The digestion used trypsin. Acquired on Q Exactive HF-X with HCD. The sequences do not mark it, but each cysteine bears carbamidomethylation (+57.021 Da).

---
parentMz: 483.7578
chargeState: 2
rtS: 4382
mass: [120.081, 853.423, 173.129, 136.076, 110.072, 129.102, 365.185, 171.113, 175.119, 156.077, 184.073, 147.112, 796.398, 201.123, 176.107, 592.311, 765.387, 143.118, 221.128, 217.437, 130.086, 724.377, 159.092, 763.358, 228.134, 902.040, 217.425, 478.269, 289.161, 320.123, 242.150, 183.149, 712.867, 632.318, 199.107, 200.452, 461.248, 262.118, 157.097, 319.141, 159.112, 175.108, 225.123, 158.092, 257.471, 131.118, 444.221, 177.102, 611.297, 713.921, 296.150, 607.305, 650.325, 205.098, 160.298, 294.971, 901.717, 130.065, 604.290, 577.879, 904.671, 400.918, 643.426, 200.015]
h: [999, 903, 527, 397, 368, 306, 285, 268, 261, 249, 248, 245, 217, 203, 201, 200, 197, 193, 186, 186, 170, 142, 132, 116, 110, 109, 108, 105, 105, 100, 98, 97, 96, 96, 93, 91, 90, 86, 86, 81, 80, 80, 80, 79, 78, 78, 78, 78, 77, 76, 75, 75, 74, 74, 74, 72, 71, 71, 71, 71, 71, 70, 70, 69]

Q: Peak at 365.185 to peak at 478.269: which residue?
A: The gap equals 113.084 and corresponds to leucine or isoleucine (L/I), which has a residue mass of 113.084.

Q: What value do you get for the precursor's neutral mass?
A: The neutral mass is 965.501 Da, from (m/z − 1.00728) × 2.

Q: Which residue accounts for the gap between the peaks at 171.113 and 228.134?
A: The observed gap, 57.021, agrees with the residue mass of glycine (G), 57.021.

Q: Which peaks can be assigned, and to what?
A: 147.11 is y1 +K; 365.19 is y3 +SM; 478.27 is y4 +L; 592.31 is y5 +N; 796.40 is y7 +GF; 853.42 is y8 +G; 171.11 is b2 +LG; 228.13 is b3 +G; 129.10 is y1-H2O; 130.09 is y1-NH3; 143.12 is a2; 262.12 is int GGF; 319.14 is int GFN; 120.08 is F immonium

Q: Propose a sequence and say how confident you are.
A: LGGFNLSMK
Estimated confidence: 99%
Lower-ranked matches: none

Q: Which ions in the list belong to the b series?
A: b2 and b3.